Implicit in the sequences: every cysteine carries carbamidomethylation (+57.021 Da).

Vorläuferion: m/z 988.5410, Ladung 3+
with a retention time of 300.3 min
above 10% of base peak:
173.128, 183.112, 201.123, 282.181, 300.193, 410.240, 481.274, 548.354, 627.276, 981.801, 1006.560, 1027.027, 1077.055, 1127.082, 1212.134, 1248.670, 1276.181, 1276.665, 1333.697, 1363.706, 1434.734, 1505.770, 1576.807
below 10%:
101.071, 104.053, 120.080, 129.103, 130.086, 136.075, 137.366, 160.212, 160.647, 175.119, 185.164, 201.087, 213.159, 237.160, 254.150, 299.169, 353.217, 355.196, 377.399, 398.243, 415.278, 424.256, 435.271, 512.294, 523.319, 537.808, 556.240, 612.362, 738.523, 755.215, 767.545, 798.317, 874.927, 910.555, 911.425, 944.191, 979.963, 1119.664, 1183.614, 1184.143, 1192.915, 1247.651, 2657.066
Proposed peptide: VTVIGAGITVYEALAAADELSKQDIFIR, 99%
Modified residues: none | Molecular formula: C134H219N33O42 | Theoretical neutral mass: 2962.6015 Da | Mass error: -0.1 ppm | Protein's organism: Homo sapiens | Observed mass: 2962.601 Da | Order taken from the database: V1-T2, T9-V10, Y11-L14, S21-D24, F26-I27
Fragment ions: 175.119: y1 +R; 435.271: y3 +FI; 548.354: y4 +I; 1006.560: y8; 1119.664: y9 +L; 1248.670: y10 +E; 1363.706: y11 +D; 1434.734: y12 +A; 1505.770: y13 +A; 1576.807: y14 +A; 1027.027: y18^2; 1127.082: y20^2 +TV; 1183.614: y21^2 +I; 1212.134: y22^2 +G; 1247.651: y23^2 +A; 1276.181: y24^2 +G; 201.123: b2 +VT; 300.193: b3 +V; 183.112: b2-H2O; 282.181: b3-H2O; 523.319: b6-H2O; 173.128: a2; 185.164: int(VI-CO); 201.087: int(EA); 213.159: int(VI); 299.169: int(IGAG); 101.071: imm Q; 120.080: imm F; 136.075: imm Y

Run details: The sample was taken from Homo sapiens. Sample details: material: ejaculated spermatozoa. The proteins underwent trypsin digestion. Tandem mass spectra were obtained by HCD.